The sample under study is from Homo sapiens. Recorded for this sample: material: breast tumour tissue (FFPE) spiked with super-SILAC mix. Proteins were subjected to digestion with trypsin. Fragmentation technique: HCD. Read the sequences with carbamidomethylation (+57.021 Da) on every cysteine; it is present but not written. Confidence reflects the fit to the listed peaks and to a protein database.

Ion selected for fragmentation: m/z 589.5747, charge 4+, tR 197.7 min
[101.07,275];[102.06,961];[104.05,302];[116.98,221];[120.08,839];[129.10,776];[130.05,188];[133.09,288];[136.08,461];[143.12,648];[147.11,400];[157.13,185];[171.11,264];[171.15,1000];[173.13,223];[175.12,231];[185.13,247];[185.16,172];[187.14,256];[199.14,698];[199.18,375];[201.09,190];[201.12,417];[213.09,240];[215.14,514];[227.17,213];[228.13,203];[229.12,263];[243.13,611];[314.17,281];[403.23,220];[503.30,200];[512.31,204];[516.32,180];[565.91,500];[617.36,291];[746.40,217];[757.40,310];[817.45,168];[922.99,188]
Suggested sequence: VVLEAPDETTLKELAETLQQK
P(correct): 90%
Mods: none
Formula: C103H175N25O37
Protein's organism: Homo sapiens
Annotation: 171.15 -> a2+; 102.06 -> immonium E; 129.10 -> y1-H2O+; 199.14 -> b2+; 147.11 -> y1+; 617.36 -> y5+; 314.17 -> int(LEA); 101.07 -> immonium Q; 403.23 -> y3+; 746.40 -> y6+; 512.31 -> b5+; 516.32 -> y4+; 817.45 -> y7+